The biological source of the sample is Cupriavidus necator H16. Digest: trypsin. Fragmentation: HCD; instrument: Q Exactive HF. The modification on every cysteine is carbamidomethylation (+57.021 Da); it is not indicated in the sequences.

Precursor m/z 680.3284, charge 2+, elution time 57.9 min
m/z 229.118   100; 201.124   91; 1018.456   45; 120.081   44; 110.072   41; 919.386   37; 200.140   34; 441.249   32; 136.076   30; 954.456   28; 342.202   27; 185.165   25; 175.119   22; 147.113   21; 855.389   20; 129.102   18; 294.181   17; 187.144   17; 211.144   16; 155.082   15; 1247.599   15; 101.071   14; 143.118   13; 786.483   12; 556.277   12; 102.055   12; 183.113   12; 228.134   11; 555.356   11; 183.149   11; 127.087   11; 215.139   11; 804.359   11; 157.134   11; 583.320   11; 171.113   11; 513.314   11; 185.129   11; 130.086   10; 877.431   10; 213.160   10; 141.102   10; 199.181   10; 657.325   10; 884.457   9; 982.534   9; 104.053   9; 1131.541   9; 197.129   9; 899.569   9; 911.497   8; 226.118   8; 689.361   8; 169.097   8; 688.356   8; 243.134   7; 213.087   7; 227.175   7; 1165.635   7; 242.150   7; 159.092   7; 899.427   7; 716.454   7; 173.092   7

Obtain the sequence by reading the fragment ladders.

The precursor ion (m/z 680.3284, charge 2+) has a neutral mass of 1358.642 Da.

y ions, from the C-terminus, starting at water plus a proton (19.018):
y1 147.113: +128.095 = K
y2 294.181: +147.068 = F
y3 441.249: +147.068 = F
y4 556.277: +115.028 = tentatively D
y5 657.325: +101.048 = T
y6 804.359: +147.034 = M(+15.99)
y7 919.386: +115.027 = D
y8 1018.456: +99.070 = V
y9 1131.541: +113.085 = L/I
Delta mass, final y ion to intact peptide (MH+): 228.11 = a gap that may be D + L/I, or E + V, or M + P (this step gives no order)

b series, read from the N-terminus, starting from a proton (1.007):
b2 229.118: +228.111 = a gap that may be D + L/I, or E + V, or M + P (this step gives no order)
b3 342.202: +113.084 = L/I

Reading, N- to C-terminus: [gap 228.111]LVDM(+15.99)T[gap 115.028]FFK (unresolved stretches are given as masses). Mass does not tell L from I, so L stands for either.

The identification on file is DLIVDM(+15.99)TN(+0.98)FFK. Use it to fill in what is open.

228.111 Da is DL, whose residues add up to 228.111.
115.028 Da is N(+0.98), whose residues add up to 115.027.
Total: 1358.643 Da calculated, 1358.642 Da from the precursor.

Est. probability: 0.99
Explained peaks:
| m/z | ion |
|---|---|
| 147.113 | y1 |
| 294.181 | y2 |
| 441.249 | y3 |
| 556.277 | y4 |
| 657.325 | y5 |
| 804.359 | y6 |
| 919.386 | y7 |
| 1018.456 | y8 |
| 1131.541 | y9 |
| 229.118 | b2 |
| 342.202 | b3 |
| 129.102 | y1-H2O |
| 130.086 | y1-NH3 |
| 855.389 | y7-CH4SO |
| 954.456 | y8-CH4SO |
| 201.124 | a2 |
| 185.165 | internal IV-CO |
| 199.181 | internal LI-CO |
| 213.160 | internal IV |
| 227.175 | internal LI |
| 104.053 | imm(M) |
| 120.081 | imm(F) |